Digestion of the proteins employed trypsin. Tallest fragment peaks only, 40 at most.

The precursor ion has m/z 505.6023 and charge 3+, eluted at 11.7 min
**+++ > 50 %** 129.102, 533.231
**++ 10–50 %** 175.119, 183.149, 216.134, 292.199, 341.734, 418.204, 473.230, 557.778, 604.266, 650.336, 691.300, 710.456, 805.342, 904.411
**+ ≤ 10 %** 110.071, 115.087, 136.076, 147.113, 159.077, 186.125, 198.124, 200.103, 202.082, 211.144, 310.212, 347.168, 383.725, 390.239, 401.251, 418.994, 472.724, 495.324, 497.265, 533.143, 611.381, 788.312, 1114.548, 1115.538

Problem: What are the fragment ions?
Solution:
mz,ion
175.119,y1 +R
347.168,y3 +GD
418.204,y4 +A
533.231,y5 +D
604.266,y6 +A
691.300,y7 +S
805.342,y8 +N
904.411,y9 +V
1114.548,y11 +PI
557.778,y11^2
650.336,y13^2 +GK
216.134,b2 +SK
401.251,b4 +GK
611.381,b6 +PI
710.456,b7 +V
788.312,y8-NH3
198.124,b2-H2O
159.077,int SA
183.149,int PI-CO
186.125,int KG
202.082,int NS
211.144,int PI
310.212,int PIV

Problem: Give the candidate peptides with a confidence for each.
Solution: SKGKPIVNSADAGDR
Conf.: very high
Next best: none

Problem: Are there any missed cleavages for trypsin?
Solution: Total missed: 1 (after K2).